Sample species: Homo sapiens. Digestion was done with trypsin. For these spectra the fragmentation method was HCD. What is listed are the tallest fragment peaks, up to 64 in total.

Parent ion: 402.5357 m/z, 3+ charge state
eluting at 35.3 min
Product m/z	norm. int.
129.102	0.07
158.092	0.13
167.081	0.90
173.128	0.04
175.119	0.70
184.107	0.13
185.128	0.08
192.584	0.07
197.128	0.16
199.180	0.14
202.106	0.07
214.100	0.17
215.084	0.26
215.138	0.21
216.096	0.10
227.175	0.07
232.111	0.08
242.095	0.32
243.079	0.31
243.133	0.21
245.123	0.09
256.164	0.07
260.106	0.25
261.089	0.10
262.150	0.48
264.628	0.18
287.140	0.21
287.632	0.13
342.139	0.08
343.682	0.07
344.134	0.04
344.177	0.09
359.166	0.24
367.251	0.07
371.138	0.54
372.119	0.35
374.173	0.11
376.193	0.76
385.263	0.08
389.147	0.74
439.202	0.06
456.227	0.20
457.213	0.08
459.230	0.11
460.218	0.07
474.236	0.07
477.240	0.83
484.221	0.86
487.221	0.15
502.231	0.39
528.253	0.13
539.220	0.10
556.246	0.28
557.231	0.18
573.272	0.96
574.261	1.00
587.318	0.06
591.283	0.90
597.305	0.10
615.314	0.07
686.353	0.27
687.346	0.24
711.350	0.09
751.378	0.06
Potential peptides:
- QMELLNTNSR 99%
Mods: none; Chemical formula: C48H84N16O18S; Precursor error: -1.4 ppm; Matched intensity: 77%; Bonds covered: 8 of 9; Order taken from the database: Q1-M2
Marked peaks:
y5-17	574.261
y5-18	573.272
y5	591.283
b4-18	484.221
y4	477.240
y3	376.193
b3	389.147
y1	175.119
b3-18	371.138
y2	262.150
b4	502.231
b3-17	372.119
b2-18	242.095
b2-17	243.079
y6-18	686.353
b2	260.106
y3-17	359.166
y6-17	687.346
int EL-28	215.138
y5-18^2	287.140
int EL	243.133
int LL-28	199.180
y1-17	158.092
y5-17^2	287.632
y4-18	459.230
int MEL	374.173
int ME	261.089
b5-18	597.305
int NT	216.096
b6-18	711.350
y6-17^2	344.177
y2-17	245.123
a2	232.111
y4-17	460.218
y6-18^2	343.682
b5	615.314
a4	474.236
int LL	227.175
a5	587.318